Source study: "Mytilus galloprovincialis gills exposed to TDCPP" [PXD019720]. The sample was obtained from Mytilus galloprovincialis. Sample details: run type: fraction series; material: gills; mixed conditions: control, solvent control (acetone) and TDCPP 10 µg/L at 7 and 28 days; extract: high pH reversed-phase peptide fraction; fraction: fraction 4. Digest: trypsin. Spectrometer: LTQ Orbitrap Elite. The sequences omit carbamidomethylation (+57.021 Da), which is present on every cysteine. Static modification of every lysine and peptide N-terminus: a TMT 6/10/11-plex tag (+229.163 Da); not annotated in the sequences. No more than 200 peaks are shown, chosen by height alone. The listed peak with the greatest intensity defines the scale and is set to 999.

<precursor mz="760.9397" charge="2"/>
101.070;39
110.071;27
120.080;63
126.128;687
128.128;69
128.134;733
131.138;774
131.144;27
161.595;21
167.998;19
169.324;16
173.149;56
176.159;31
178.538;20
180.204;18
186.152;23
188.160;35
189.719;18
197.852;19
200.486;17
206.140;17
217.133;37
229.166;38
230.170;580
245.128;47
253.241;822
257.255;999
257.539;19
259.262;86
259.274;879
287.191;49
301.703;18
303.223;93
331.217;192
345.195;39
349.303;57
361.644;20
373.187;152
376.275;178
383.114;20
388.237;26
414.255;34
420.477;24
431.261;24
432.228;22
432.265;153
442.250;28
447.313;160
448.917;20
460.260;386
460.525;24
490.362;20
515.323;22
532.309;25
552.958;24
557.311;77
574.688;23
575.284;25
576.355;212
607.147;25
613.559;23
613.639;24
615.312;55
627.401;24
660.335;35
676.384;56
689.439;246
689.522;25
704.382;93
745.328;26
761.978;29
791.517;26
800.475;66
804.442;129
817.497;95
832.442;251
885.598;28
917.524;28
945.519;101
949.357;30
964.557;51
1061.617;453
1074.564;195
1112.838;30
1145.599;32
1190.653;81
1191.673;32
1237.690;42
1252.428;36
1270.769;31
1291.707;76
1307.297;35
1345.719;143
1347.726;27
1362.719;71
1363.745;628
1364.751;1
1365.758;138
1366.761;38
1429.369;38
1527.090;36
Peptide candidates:
* TEPFQLEAK 99%
PTMs: only the fixed ones
Theoretical neutral mass: 1519.8652 Da
Cleavages seen: 8 of 8
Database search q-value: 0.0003
Protein: Heat shock 70kDa protein 4 (MGAL_10B001456, A0A8B6HQH7)
Location: 437-445
Protein's organism: Mytilus galloprovincialis
Order taken from the database: none
Ion assignments:
| m/z | ion |
|---|---|
| 376.275 | y1 |
| 447.313 | y2 |
| 576.355 | y3 |
| 689.439 | y4 |
| 817.497 | y5 |
| 964.557 | y6 |
| 1061.617 | y7 |
| 1190.653 | y8 |
| 331.217 | b1 |
| 460.260 | b2 |
| 557.311 | b3 |
| 704.382 | b4 |
| 832.442 | b5 |
| 945.519 | b6 |
| 1074.564 | b7 |
| 1145.599 | b8 |
| 800.475 | y5-17 |
| 442.250 | b2-18 |
| 303.223 | a1 |
| 432.265 | a2 |
| 676.384 | a4 |
| 804.442 | a5 |
| 917.524 | a6 |
| 373.187 | internal PFQ |
| 615.312 | internal PFQLE |
| 101.070 | Imm-Q |
| 120.080 | Imm-F |
| 230.170 | tag ion |
| 126.128 | reporter ion |
| 128.128 | reporter ion |
| 128.134 | reporter ion |
| 131.138 | reporter ion |
| 131.144 | reporter ion |